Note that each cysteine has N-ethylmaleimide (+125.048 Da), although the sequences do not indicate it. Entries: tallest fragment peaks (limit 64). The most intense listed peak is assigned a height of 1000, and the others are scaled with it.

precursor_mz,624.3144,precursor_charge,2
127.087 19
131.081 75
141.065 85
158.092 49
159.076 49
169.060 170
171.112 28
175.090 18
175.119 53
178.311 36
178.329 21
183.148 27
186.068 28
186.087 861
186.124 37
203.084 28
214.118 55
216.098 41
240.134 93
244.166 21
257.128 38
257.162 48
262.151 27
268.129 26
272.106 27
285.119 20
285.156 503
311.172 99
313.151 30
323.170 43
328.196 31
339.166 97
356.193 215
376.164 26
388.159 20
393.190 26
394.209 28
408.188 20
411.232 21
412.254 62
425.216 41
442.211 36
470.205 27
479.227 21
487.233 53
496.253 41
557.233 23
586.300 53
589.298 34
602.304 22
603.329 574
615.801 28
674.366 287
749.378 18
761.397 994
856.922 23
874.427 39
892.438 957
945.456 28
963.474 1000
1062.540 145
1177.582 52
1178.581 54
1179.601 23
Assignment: ANVAMSAPIMSR
ID confidence: 0.99
Alternative assignments: none
Modified residues: none; Molecular formula: C51H90N16O16S2; Monoisotopic mass: 1246.6162 Da; Error: -1.6 ppm; Explained intensity: 86%; Residues the ladder does not order: A1-N2, P8-I9
Identified fragments:
ion	m/z
int SA-CO	131.081
int SA-H2O	141.065
a2	158.092
int SA	159.076
b2-NH3	169.060
int VA	171.112
int AM-CO	175.090
y1	175.119
b2	186.087
int NV-CO	186.124
int AM	203.084
int NV	214.118
a3	257.162
y2	262.151
b3-NH3	268.129
b3	285.156
a4	328.196
b4-NH3	339.166
b4	356.193
y3-NH3	376.164
y3	393.190
b5-NH3	470.205
b5	487.233
b6-NH3	557.233
y5-NH3	586.300
y5	603.329
parent-NH3++	615.801
y6	674.366
y7	761.397
y8-H2O	874.427
y8	892.438
y9-H2O	945.456
y9	963.474
y10	1062.540

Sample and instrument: Organisms in this study: Yarrowia lipolytica and Rhodotorula toruloides. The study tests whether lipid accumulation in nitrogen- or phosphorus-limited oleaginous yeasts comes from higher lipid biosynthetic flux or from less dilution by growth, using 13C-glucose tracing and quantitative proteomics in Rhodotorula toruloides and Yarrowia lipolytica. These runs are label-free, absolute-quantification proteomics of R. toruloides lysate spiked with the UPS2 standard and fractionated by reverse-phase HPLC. Conditions of this sample: strain: IFO0880; material: cells; method: label-free data-dependent acquisition, Orbitrap Fusion Lumos. Peptides were generated by digestion with trypsin. Fragmentation was done with HCD.